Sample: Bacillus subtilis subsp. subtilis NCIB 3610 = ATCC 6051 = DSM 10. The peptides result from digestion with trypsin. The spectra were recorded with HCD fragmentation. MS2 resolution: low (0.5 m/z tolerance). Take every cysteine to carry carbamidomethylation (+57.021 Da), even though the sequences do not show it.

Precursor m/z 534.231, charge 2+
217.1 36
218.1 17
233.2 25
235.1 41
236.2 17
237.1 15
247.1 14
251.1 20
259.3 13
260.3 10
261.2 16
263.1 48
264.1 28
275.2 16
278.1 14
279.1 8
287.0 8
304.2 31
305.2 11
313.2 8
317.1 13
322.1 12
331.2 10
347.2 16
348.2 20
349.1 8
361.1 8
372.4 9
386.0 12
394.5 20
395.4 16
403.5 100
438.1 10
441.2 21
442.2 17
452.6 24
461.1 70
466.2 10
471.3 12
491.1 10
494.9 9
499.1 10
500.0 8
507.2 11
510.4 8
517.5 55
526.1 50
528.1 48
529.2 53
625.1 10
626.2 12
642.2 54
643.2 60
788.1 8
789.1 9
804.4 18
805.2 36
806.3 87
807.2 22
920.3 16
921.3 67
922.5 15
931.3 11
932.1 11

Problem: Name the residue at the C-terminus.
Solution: R, arginine.

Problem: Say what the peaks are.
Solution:
304.2: y2
441.2: y3
528.1: y4
642.2: y5
805.2: y6
403.5: y6^2
920.3: y7
461.1: y7^2
263.1: b2
287.0: y2-NH3
235.1: a2
526.1: precursor-NH3^2

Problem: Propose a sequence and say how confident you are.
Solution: FDYNSHER (99%)

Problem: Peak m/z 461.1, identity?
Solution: mz=461.1; ion=y7^2; description=the last 7 residues (DYNSHER), charge 2+

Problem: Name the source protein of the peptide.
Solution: ATP-dependent protease PrkA (prkA, P39134), residues 559 to 566.

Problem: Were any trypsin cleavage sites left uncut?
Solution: Zero.